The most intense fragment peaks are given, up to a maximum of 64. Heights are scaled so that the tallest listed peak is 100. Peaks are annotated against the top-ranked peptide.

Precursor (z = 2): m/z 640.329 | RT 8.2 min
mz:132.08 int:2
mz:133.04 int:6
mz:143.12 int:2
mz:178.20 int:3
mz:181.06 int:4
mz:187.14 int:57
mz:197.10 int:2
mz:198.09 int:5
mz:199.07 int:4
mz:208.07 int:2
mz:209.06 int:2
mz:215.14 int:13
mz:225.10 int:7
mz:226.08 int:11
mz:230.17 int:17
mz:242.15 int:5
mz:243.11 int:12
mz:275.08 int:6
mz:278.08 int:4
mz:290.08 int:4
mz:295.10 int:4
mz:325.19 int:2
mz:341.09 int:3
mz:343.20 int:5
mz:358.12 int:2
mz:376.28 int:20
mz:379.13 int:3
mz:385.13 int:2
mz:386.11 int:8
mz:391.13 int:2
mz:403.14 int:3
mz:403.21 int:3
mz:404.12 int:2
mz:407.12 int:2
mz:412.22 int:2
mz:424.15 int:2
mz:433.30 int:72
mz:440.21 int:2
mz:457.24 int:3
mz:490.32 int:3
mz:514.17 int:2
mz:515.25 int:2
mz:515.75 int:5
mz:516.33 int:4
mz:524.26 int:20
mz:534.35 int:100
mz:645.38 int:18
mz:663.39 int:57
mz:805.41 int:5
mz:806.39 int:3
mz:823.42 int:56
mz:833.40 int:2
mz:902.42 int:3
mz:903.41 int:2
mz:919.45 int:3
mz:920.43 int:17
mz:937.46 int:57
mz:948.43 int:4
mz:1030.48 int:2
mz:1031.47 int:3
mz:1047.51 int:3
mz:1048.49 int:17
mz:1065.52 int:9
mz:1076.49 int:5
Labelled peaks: y3 = 534.35; y2 = 433.30; y4 = 663.39; y6 = 937.46; a2 = 187.14; y5 = 823.42; y7-18^2+ = 524.26; y1 = 376.28; y4-18 = 645.38; tag ion = 230.17; y6-17 = 920.43; y7-17 = 1048.49; b2 = 215.14; int QN = 243.11; y7 = 1065.52; int NC[Carbamidomethyl]E-18 = 386.11; Imm-C(cam) = 133.04; int NC[Carbamidomethyl] = 275.08; b3 = 343.20; y5-18 = 805.41; int LQ = 242.15; int C[Carbamidomethyl]E = 290.08; y3-18 = 516.33; b4 = 457.24; y5-17 = 806.39; y6-18 = 919.45; int QNC[Carbamidomethyl] = 403.14; y5-18^2+ = 403.21; y7-18 = 1047.51; b3-18 = 325.19; int NC[Carbamidomethyl]E = 404.12; b4-17 = 440.21; int C[Carbamidomethyl]ET = 391.13; y5^2+ = 412.22
Suggested sequence: TLQNC[Carbamidomethyl]ETGK[TMT6plex]
Match confidence: confident
Modified residues: carbamidomethylation on C5 and a TMT 6/10/11-plex tag on K9 | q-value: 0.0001 | From protein: ADP-ribose glycohydrolase MACROD1 (Macrod1, Q922B1) | Precursor neutral mass: 1278.643 Da | Order taken from the database: T1-L2

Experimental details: The specimen is from Mus musculus. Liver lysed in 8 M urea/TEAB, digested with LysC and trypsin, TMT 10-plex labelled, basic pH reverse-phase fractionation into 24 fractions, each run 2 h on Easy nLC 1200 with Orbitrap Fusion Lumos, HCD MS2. Conditions of this sample: run type: fraction series; material: liver; genotype: Hlcs floxed; time: 24 h fasted; tmt mix: eGFP-injected control and iCre-injected Hlcs liver knockout; fraction: 1. Proteins were cut into peptides with trypsin. Peptides were fragmented with HCD and the spectra were recorded on Orbitrap Fusion Lumos.